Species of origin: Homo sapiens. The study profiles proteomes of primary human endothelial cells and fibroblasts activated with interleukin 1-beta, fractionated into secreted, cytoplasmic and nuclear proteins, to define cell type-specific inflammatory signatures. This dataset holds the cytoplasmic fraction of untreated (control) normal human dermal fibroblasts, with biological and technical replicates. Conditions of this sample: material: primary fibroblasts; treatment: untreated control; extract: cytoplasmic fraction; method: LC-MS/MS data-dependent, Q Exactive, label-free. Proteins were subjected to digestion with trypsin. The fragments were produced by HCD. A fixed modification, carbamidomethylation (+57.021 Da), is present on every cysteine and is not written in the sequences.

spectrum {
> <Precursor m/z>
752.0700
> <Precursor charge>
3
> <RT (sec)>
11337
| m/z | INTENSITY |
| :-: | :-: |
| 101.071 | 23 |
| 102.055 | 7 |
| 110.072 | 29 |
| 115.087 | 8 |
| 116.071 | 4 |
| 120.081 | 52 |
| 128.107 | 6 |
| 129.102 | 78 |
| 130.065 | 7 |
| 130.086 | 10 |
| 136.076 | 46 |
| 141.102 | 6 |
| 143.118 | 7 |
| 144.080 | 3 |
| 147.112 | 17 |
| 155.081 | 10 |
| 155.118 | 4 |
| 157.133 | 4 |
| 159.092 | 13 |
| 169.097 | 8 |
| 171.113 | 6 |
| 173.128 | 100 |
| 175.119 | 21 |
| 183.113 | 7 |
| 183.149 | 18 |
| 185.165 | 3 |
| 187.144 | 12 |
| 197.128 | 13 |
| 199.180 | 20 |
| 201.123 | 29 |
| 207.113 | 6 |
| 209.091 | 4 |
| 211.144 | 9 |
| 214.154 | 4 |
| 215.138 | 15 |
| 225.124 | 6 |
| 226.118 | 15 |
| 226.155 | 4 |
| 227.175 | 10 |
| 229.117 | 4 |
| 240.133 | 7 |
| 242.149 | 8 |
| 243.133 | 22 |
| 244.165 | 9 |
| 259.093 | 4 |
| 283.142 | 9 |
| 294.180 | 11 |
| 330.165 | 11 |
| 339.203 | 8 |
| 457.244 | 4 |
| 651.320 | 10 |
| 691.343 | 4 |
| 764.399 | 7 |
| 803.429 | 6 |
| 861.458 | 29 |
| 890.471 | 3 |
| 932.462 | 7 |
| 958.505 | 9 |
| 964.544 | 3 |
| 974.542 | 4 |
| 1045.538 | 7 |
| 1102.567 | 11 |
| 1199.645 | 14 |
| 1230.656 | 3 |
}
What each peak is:
imm. E 102.055
imm. F 120.081
y1-18 129.102
y1-17 130.086
imm. Y 136.076
int. GL-28 143.118
y1 147.112
int. PG 155.081
int. GL 171.113
a2 173.128
b2-18 183.113
int. PI-28 183.149
int. LI-28 199.180
b2 201.123
int. PI 211.144
int. EL-28 215.138
int. EL-18 225.124
int. LI 227.175
int. VE 229.117
int. EL 243.133
int. EE 259.093
y2 294.180
b3 330.165
y3 457.244
y5 691.343
y7 861.458
b17-18^2 890.471
y8 958.505
y9 1045.538
y10 1102.567
y11 1230.656
Match: TVELIEEPIKGSPGLSFYFK (99%)
Modified residues: none | Molecular formula: C107H164N22O31 | Mass error: -2.3 ppm | Intensity explained: 66% | Cleavages seen: 11 of 19 | Protein: Beta-mannosidase (MANBA, O00462) | Residues the ladder does not order: T1-V2, L4-I9, G14-L15, S16-F17